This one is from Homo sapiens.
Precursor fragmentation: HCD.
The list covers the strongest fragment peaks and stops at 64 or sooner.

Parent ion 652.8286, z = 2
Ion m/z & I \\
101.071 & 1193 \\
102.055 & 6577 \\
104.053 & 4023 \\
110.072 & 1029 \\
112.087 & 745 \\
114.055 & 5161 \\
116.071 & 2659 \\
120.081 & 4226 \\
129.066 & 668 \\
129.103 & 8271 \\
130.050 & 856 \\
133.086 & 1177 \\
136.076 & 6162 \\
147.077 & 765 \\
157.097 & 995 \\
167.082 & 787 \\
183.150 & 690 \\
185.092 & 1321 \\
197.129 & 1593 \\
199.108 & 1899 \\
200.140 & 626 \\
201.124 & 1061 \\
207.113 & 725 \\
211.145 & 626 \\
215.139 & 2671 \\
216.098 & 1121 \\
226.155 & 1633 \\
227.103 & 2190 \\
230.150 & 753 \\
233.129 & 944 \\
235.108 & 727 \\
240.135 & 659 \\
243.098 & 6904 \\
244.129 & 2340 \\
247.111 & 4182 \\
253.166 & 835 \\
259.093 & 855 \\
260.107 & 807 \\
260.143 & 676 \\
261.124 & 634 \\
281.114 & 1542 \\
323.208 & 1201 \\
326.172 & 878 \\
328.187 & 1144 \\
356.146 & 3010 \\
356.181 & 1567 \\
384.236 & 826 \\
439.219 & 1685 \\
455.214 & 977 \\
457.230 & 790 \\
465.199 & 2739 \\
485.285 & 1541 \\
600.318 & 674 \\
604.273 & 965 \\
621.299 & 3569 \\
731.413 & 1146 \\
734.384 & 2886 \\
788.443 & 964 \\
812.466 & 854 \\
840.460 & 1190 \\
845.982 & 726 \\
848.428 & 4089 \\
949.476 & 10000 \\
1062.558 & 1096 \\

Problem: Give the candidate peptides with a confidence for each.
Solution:
1. [Acetyl]-AEITNIRPSFD, 99%

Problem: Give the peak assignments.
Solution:
949.48 y8
243.10 b2
102.06 immonium E
114.06 b1
120.08 immonium F
848.43 y7
621.30 y5
734.38 y6
465.20 y4
439.22 b4-H2O
356.18 b3
281.11 y2
485.29 TNIR internal
840.46 b7
328.19 a3
1062.56 y9
604.27 y5-NH3
812.47 a7
384.24 NIR internal
457.23 b4
112.09 immonium R-NH3

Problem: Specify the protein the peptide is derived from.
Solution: Synaptotagmin-11 (SYT11, Q9BT88), residues 2 to 12.